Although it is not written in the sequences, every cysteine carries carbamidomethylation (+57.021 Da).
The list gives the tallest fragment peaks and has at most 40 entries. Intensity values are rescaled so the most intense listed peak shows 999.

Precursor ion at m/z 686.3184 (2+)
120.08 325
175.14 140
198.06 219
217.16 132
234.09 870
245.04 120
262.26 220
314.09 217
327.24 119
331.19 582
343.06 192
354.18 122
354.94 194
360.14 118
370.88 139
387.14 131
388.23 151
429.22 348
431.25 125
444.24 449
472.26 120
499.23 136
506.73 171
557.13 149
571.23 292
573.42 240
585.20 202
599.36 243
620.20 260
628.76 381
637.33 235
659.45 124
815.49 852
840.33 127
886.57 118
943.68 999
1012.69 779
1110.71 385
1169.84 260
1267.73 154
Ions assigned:
mz,ion
943.68,y9
234.09,a2
815.49,y7
1012.69,y10-H3PO4
331.19,b3-H3PO4
444.24,y4
1110.71,y10
429.22,b3
120.08,immonium F
573.42,y5
637.33,precursor-H3PO4^2+
262.26,b2
388.23,b4-H3PO4
557.13,b5
175.14,y1
387.14,y3
245.04,b2-NH3
472.26,y9^2+
886.57,y8
Top candidate: NFS(+79.97)GAELEGLVR [99%]
Modifications: phosphorylation on S3
Elemental formula: C56H91N16O22P
Monoisotopic mass: 1370.6231 Da
Bonds covered: 8 of 11
Measured neutral mass: 1370.622 Da

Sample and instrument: The sample originates from Homo sapiens. Experimental condition: material: fresh frozen brain tissue; clinical group: glioblastoma multiforme. Acquisition was done on Orbitrap Fusion Lumos. Fragment tolerance: 0.5 m/z.